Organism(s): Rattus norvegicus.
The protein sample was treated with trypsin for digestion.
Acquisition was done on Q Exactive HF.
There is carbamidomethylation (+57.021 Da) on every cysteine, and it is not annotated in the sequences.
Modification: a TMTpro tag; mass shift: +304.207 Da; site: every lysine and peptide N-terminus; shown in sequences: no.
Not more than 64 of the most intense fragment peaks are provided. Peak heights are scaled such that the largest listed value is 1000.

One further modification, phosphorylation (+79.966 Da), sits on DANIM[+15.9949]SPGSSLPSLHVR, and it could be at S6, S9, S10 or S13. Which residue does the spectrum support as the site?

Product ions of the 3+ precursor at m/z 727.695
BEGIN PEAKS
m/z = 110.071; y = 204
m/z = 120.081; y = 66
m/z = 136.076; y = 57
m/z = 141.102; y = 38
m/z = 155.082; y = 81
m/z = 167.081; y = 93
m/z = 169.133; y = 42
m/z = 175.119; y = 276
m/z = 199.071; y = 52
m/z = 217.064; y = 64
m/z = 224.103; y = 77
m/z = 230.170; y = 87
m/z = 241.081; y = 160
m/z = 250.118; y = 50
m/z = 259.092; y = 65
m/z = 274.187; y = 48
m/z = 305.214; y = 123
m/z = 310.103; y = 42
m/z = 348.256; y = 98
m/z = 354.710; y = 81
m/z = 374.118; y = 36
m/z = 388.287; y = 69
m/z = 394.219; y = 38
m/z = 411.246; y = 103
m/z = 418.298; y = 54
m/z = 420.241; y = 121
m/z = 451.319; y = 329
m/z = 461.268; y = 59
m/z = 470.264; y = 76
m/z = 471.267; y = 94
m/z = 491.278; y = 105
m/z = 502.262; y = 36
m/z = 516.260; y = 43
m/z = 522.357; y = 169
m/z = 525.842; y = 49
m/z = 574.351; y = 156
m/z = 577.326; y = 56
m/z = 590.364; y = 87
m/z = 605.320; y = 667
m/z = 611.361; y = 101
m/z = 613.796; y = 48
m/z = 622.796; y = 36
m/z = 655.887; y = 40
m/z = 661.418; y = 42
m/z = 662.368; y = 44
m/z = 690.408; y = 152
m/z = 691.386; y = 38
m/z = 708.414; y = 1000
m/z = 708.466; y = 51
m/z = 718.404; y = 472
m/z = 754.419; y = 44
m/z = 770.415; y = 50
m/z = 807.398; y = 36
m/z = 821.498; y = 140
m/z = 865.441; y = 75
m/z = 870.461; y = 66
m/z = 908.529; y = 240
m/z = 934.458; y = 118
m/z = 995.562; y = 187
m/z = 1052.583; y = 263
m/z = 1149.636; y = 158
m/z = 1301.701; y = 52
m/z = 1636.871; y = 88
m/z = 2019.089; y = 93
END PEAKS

Localized to S6: DANIM[+15.9949]S[+79.9663]PGSSLPSLHVR. Judged by y9 at 995.562, y10 at 1052.583 and y11 at 1149.636, the fit is to S6 and not to S9. Judged by y8 at 908.529, y9 at 995.562 and y10 at 1052.583, the fit is to S6 and not to S10. The fragment evidence, y6 at 708.414, y8 at 908.529 and y10 at 1052.583, agrees with S6 but not with S13.

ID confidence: 0.99
Peak assignments:
175.119 y1
274.187 y2
411.246 y3
611.361 y5
708.414 y6
354.710 y6^2+
821.498 y7
908.529 y8
995.562 y9
1052.583 y10
1149.636 y11
420.241 b1
491.278 b2
605.320 b3
718.404 b4
865.441 b5
394.219 y3-NH3
690.408 y6-H2O
691.386 y6-NH3
934.458 b6-H3PO4
577.326 a3
155.082 int. PG
110.071 imm H
305.214 tag ion